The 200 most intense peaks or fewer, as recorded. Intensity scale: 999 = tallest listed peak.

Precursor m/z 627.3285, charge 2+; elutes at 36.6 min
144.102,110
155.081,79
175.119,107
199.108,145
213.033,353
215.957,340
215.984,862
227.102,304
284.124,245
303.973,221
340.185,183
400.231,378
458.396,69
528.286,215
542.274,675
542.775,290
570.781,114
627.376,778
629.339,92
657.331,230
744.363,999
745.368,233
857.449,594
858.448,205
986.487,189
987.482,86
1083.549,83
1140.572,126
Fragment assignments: [(155.081, "int(GP)"), (175.119, "y1"), (199.108, "int(PE-CO)"), (227.102, "int(PE)"), (284.124, "int(GPE)"), (340.185, "int(PEL)"), (400.231, "y3"), (528.286, "y4"), (542.274, "y9 2+"), (542.775, "y9 2+ 13C"), (570.781, "y10 2+"), (657.331, "y5"), (744.363, "y6"), (745.368, "y6 13C"), (857.449, "y7"), (858.448, "y7 13C"), (986.487, "y8"), (987.482, "y8 13C"), (1083.549, "y9"), (1140.572, "y10")]
Call: LGPELSEQPQR [high]
Formula: C53H88N16O19
Precursor error: +1.0 ppm
Bonds covered: 9 of 10
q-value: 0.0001
From protein: Ras-related protein Rab-3 (rab3aa, Q6DHJ2)
Position in protein: 203-213
Protein's organism: Danio rerio
Order taken from the database: P9-Q10

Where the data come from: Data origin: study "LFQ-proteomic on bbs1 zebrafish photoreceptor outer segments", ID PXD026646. The origin of the sample is Danio rerio. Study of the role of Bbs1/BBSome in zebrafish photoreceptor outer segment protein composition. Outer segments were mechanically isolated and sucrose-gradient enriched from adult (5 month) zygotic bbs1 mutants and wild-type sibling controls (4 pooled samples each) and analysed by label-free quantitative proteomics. Recorded for this sample: material: photoreceptor outer segments (retina); genotype: bbs1 knockout; time: adult, 5 months; extract: sucrose gradient enriched outer segments. The digest was prepared with trypsin. Run on Q Exactive HF, fragmented with HCD.